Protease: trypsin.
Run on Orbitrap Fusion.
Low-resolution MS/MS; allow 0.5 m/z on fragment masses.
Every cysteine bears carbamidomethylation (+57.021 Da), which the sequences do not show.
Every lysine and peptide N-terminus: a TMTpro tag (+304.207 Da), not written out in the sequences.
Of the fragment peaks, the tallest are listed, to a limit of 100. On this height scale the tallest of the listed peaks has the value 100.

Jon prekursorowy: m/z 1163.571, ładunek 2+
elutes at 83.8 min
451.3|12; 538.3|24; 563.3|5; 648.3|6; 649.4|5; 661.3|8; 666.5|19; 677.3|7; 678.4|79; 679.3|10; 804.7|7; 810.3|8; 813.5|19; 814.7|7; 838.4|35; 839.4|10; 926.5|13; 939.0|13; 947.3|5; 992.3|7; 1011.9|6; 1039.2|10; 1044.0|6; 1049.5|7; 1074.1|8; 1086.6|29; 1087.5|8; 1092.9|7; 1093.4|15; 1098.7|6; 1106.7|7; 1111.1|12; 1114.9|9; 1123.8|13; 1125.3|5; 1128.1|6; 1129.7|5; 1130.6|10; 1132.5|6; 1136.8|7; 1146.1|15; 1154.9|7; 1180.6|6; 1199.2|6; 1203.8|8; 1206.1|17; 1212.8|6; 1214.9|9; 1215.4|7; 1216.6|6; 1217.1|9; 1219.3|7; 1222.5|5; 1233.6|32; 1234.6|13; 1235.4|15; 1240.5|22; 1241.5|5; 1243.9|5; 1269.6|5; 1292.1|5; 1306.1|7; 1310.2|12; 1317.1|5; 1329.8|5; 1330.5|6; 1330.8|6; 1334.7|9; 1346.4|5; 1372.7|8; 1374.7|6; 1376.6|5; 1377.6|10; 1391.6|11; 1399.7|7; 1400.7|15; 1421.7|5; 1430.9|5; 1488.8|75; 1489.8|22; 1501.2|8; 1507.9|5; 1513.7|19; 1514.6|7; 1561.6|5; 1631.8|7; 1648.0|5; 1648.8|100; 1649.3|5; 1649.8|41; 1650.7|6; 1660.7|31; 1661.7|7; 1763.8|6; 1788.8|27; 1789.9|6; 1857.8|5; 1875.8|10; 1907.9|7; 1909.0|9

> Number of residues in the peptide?
15 residues.

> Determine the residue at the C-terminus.
Residue: lysine (K).

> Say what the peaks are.
mz,ion
451.3,y1 +K
538.3,y2 +S
666.5,y3 +Q
813.5,y4 +F
926.5,y5 +L
1086.6,y6 +C
1233.6,y7 +F
1334.7,y8 +T
1391.6,y9 +G
1488.8,y10 +P
1648.8,y11 +C
1763.8,y12 +D
1907.9,y14 +GS
563.3,b3 +NGS
678.4,b4 +D
838.4,b5 +C
992.3,b7 +PG
1093.4,b8 +T
1240.5,b9 +F
1400.7,b10 +C
1513.7,b11 +L
1660.7,b12 +F
1788.8,b13 +Q
1875.8,b14 +S
648.3,y3-H2O
1216.6,y7-NH3
1374.7,y9-NH3
1631.8,y11-NH3
661.3,b4-NH3
1222.5,b9-H2O
1857.8,b14-H2O
810.3,a5
679.3,b4 13C
814.7,y4 13C
839.4,b5 13C
1087.5,y6 13C
1234.6,y7 13C
1241.5,b9 13C
1489.8,y10 13C
1514.6,b11 13C
1661.7,b12 13C
1789.9,b13 13C
1909.0,y14 13C

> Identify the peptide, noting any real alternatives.
- NGSDCPGTFCLFQSK - 0.99

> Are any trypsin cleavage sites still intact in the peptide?
It has none.